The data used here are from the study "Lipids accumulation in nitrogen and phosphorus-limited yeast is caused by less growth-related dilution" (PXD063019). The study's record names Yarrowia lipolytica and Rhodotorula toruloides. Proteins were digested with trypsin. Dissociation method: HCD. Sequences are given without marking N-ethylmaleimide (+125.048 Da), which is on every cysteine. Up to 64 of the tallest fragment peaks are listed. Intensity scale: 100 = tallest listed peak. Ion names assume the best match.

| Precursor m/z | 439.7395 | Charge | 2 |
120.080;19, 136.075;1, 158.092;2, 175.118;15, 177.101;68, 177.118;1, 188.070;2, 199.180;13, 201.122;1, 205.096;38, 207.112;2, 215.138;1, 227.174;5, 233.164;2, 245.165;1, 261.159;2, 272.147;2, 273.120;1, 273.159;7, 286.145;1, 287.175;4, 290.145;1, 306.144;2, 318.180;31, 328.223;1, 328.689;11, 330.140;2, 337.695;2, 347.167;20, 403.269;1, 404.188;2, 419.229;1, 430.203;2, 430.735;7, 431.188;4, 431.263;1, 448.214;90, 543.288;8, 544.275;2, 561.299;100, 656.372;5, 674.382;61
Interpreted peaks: Imm-F 120.080 | y1-NH3+ 158.092 | y1+ 175.118 | a2+ 177.101 | internal-LL-CO 199.180 | b2+ 205.096 | internal-LT 215.138 | internal-LL 227.174 | internal-FL-CO 233.164 | internal-FL 261.159 | y5-H2O++ 272.147 | y2-NH3+ 273.120 | y2+ 290.145 | b3+ 318.180 | internal-LLT 328.223 | y6-H2O++ 328.689 | y3-NH3+ 330.140 | y6++ 337.695 | y3+ 347.167 | a4+ 403.269 | y4-H2O+ 430.203 | precursor-H2O++ 430.735 | y4-NH3+ 431.188 | b4+ 431.263 | y4+ 448.214 | y5-H2O+ 543.288 | y5-NH3+ 544.275 | y5+ 561.299 | y6-H2O+ 656.372 | y6+ 674.382
Top hit: GFLLTGDR
Match confidence: 99%
Monoisotopic mass: 877.4658 Da | Precursor error: -1.5 ppm | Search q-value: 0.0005 | Measured neutral mass: 877.464 Da | Order taken from the database: G1-F2